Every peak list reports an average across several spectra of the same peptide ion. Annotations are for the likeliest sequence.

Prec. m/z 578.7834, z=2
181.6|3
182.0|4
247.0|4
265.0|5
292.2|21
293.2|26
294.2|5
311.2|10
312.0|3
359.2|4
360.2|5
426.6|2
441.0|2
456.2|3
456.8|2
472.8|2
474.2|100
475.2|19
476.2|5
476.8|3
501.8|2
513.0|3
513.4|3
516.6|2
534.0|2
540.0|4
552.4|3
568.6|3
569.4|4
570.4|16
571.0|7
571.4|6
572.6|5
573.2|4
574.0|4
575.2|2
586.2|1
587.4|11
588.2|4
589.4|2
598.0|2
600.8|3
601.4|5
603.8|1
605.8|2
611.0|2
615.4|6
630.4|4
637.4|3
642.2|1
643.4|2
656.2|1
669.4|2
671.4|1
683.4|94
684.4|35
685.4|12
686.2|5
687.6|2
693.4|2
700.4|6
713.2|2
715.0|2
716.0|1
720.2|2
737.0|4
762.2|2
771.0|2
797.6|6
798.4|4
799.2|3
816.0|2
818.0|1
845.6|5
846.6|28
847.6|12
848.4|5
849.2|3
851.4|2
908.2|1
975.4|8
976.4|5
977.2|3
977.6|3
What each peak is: 474.2 (y3); 683.4 (b6); 684.4 (b6 M+1); 846.6 (b7); 293.2 (y2-18); 475.2 (y3 M+1); 570.4 (b5); 847.6 (b7 M+1); 587.4 (y4); 311.2 (y2); 975.4 (b8); 700.4 (y5); 360.2 (b3); 976.4 (b8 M+1); 569.4 (y4-18); 552.4 (b5-18); 456.2 (y3-18)
Interpretation: LMDPLLYEY, 99%
PTMs: none | Monoisotopic mass: 1155.5522 Da | Intensity explained: 63%

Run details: The sample derives from Danio rerio. The spectra were recorded with CID fragmentation. The fragment scans are low resolution (about ±0.5 m/z).